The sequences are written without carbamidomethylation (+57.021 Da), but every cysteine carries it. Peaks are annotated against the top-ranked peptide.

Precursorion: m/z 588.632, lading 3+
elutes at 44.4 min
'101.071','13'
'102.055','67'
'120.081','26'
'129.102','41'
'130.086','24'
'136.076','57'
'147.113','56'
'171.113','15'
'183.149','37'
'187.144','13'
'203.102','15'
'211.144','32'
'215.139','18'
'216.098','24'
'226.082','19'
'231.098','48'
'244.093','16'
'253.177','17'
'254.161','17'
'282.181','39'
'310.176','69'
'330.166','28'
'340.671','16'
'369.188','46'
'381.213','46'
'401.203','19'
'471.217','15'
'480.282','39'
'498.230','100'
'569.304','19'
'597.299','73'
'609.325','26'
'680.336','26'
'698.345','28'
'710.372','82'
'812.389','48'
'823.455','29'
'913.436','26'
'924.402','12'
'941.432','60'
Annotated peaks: y1 at 147.113, y2 at 310.176, y3 at 381.213, y4 at 480.282, y5 at 609.325, y6 at 710.372, y7 at 823.455, b2 at 254.161, b3 at 369.188, b4 at 498.230, b5 at 597.299, b6 at 698.345, b7 at 812.389, b8 at 941.432, b8²⁺ at 471.217, y1-H2O at 129.102, y1-NH3 at 130.086, b6-H2O at 680.336, b6-H2O²⁺ at 340.671, b8-NH3 at 924.402, a5 at 569.304, a8 at 913.436, internal VA at 171.113, internal LT-CO at 187.144, internal TE-CO at 203.102, internal LT at 215.139, internal TN at 216.098, internal NE-H2O at 226.082, internal TE at 231.098, internal NE at 244.093, internal EVT at 330.166, internal TEVA at 401.203, immonium E at 102.055, immonium Y at 136.076
Proposed peptide: RPDEVTNELTEVAYK (99%)
Modifications: none | Chemical formula: C76H122N20O28 | Theoretical neutral mass: 1762.8737 Da | Bonds covered: 13 of 14 | Precursor neutral mass: 1762.874 Da

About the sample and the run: The specimen is from Synechococcus elongatus PCC 7942 = FACHB-805. Experimental condition: strain: PCC 7942; material: isolated thylakoid membranes; genotype: wild type; medium: BG11; treatment: growth light (40 µmol photons m-2 s-1); time: 14 days. Protein cleavage by trypsin. Measured on Q Exactive.